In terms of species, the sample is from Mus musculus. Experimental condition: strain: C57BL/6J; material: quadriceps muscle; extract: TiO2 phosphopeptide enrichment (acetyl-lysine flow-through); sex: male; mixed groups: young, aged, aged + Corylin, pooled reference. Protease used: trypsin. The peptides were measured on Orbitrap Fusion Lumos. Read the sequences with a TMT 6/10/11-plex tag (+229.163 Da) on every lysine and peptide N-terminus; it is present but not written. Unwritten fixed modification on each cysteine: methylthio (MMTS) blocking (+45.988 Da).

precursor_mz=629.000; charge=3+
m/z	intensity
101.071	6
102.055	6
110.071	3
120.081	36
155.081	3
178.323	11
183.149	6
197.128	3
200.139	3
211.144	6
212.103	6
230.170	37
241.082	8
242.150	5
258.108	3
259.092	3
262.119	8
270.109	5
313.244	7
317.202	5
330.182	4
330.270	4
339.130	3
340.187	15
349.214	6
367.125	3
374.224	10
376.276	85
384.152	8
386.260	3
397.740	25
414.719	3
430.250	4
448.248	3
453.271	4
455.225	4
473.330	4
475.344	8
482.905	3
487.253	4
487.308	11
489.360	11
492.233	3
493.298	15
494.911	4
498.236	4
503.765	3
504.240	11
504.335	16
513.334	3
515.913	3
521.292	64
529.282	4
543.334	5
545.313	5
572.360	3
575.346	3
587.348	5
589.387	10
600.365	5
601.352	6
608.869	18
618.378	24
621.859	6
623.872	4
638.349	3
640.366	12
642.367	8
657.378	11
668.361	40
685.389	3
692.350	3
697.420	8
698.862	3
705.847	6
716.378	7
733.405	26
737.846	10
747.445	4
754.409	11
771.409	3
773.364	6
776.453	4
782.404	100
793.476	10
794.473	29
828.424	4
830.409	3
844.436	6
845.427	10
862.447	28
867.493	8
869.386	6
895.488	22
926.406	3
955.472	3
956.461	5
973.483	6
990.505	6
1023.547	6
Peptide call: SGFFNLQEDNQK
Probability correct: 0.99
Formula: C78[13C]8H131N19[15N]2O26 | Bonds covered: 11 of 11 | Protein match: Laminin subunit alpha-2 (Lama2, Q60675) | Protein positions: 498-509 | Species: Mus musculus | Neutral mass: 1883.978 Da
Ions assigned:
101.071 Q immonium
102.055 E immonium
120.081 F immonium
230.170 whole tag
242.150 int LQ
258.108 int QE
262.119 int FN
317.202 b1
374.224 b2
376.276 y1
487.308 y2-NH3
493.298 a3
504.335 y2
521.292 b3
600.365 y3-H2O
601.352 y3-NH3
618.378 y3
640.366 a4
668.361 b4
716.378 y4-NH3
733.405 y4
754.409 a5
782.404 b5
844.436 y5-H2O
845.427 y5-NH3
862.447 y5
867.493 a6
895.488 b6
973.483 y6-NH3
990.505 y6
1023.547 b7